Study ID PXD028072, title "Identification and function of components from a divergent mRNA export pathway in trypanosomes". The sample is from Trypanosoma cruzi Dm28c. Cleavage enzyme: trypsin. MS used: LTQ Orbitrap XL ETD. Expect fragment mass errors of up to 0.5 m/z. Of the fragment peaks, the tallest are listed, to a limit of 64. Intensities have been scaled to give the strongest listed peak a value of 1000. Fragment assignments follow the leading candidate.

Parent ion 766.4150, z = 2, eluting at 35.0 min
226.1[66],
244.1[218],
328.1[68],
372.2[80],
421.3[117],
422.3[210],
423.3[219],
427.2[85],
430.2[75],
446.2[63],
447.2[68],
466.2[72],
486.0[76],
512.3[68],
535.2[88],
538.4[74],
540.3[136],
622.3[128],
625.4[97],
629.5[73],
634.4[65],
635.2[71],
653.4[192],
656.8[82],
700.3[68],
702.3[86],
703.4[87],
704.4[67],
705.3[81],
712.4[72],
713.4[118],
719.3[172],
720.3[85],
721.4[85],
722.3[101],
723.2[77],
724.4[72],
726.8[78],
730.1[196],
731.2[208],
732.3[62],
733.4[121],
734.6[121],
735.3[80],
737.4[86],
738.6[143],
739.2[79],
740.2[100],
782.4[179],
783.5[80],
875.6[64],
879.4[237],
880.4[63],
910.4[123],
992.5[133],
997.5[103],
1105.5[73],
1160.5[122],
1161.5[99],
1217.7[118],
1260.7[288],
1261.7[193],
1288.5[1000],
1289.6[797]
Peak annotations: 244.1 = y_2 +PK | 372.2 = y_4 +GA | 535.2 = y_5 +Y | 622.3 = y_6 +S | 879.4 = y_8 +EQ | 992.5 = y_9 +I | 1105.5 = y_10 +I | 328.1 = b_3 +GRN | 427.2 = b_4 +V | 540.3 = b_5 +I | 653.4 = b_6 +I | 782.4 = b_7 +E | 910.4 = b_8 +Q | 997.5 = b_9 +S | 1160.5 = b_10 +Y | 1217.7 = b_11 +G | 1288.5 = b_12 +A | 226.1 = y_2-H2O | 733.4 = y_7-NH3 | 635.2 = b_6-H2O | 512.3 = a_5 | 625.4 = a_6 | 1260.7 = a_12 | 783.5 = b_7 13C | 880.4 = y_8 13C | 1161.5 = b_10 13C | 1289.6 = b_12 13C
Suggested sequence: GRNVIIEQSYGAPK
How sure: 0.99
PTMs: none; Chemical formula: C67H110N20O21; Precursor error: +0.0 ppm; Explained intensity: 56%; Bond coverage: 10 of 13; Precursor neutral mass: 1530.815 Da